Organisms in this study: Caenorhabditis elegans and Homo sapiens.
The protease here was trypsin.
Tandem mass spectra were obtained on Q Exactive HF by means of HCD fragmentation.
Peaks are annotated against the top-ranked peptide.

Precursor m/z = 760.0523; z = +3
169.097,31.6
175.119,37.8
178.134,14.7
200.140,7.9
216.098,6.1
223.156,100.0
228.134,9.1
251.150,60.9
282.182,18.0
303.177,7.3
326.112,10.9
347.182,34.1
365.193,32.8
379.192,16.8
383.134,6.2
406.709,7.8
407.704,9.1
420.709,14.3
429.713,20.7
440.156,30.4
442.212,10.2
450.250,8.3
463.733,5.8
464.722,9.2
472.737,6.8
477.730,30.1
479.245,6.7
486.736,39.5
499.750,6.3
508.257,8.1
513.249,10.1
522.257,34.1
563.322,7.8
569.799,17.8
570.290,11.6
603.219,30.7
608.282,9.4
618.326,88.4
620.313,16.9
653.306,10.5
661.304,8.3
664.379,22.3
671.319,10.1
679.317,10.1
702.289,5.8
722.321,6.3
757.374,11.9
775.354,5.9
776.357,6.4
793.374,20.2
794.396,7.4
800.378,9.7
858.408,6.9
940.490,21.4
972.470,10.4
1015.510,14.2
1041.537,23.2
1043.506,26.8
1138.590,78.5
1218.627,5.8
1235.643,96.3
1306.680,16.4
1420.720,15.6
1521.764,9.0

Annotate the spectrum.
169.097 is internal-AP, 175.119 is y1, 200.140 is internal-IN-CO, 216.098 is internal-TN, 223.156 is a2, 228.134 is internal-IN, 251.150 is b2, 303.177 is y3, 347.182 is b3-H2O, 365.193 is b3, 379.192 is b7 2+, 420.709 is b8-H2O 2+, 429.713 is b8 2+, 450.250 is y4, 477.730 is b9-H2O 2+, 486.736 is b9 2+, 513.249 is b10-H2O 2+, 522.257 is b10 2+, 569.799 is y10 2+, 608.282 is internal-PTGHTN, 618.326 is y11 2+, 620.313 is b6, 664.379 is y6, 757.374 is b7, 940.490 is y8, 972.470 is b9, 1015.510 is a10, 1041.537 is y9, 1043.506 is b10, 1138.590 is y10, 1218.627 is y11-NH3, 1235.643 is y11, 1306.680 is y12, 1420.720 is y13, 1521.764 is y14

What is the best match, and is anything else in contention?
{"HINPTGHTNAPPTFETLFGAR": "almost certain"}

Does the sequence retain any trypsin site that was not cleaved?
None.

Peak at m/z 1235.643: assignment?
mz=1235.643; ion=y11; description=the last 11 residues (PPTFETLFGAR), charge 1+

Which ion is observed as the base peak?
Identity of m/z 223.156: a2 - the first 2 residues (HI), charge 1+, minus CO.